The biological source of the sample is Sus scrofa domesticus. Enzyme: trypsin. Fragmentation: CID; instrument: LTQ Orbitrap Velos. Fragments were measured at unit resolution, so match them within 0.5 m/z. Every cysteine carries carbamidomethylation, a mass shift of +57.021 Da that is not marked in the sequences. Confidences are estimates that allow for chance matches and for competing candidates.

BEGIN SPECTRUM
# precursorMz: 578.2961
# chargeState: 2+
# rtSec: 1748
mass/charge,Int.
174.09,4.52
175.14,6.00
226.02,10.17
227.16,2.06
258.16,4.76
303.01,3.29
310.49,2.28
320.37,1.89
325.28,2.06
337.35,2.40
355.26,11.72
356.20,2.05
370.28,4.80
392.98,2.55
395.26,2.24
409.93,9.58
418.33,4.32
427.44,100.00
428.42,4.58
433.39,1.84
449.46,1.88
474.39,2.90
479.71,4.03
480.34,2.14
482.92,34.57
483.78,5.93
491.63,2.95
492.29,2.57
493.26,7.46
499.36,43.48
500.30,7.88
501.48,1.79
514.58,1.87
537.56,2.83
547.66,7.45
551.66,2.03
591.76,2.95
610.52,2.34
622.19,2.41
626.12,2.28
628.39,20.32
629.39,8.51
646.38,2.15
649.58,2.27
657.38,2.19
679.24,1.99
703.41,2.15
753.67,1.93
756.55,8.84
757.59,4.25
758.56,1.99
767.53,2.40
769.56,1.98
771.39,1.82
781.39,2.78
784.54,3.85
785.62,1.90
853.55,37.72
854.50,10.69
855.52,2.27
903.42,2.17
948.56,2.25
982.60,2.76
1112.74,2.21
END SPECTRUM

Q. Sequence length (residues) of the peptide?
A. Residues: 9.

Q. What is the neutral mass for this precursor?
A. 1154.578 Da, i.e. (m/z − 1.00728) × 2.

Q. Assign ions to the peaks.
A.
b1 174.09
y1 175.14
y7^2 427.44
y8-H2O^2 482.92
y4 499.36
y5 628.39
y5 13C 629.39
b5 657.38
y6 756.55
y6 13C 757.59
y7 853.55
y7 13C 854.50
y8 982.60

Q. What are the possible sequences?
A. (ac)-MEPQEPVKR [99%]